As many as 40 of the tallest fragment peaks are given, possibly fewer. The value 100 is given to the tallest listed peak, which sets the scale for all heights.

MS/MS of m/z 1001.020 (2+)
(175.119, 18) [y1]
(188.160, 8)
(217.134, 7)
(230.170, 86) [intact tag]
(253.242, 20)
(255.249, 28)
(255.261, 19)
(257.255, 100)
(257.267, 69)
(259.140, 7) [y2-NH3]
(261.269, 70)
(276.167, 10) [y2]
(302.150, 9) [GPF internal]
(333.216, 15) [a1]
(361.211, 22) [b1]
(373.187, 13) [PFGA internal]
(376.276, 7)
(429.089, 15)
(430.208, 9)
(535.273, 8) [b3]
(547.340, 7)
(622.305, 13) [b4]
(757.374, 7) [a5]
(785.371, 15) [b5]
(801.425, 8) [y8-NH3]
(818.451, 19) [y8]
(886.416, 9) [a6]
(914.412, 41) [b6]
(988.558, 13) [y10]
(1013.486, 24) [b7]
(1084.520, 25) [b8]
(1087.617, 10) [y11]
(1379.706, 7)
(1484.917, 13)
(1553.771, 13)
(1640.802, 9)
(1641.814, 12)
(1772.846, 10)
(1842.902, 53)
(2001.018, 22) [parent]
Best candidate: [TMT6plex]-MSSSYEVAVGPFGAITR, 99%
Modifications: a TMT 6/10/11-plex tag on the N-terminus
Intensity explained: 45%

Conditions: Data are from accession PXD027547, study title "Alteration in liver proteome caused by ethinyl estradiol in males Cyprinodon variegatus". The sample analysed here came from Cyprinodon variegatus. The sample: run type: fraction series; material: liver; sex: male; TMT mix: 5 ethinyl estradiol 100 ng/L pools and 5 solvent control (DMSO) pools; time: 7 days exposure. Proteins were subjected to digestion with trypsin. MS instrument: LTQ Orbitrap Elite.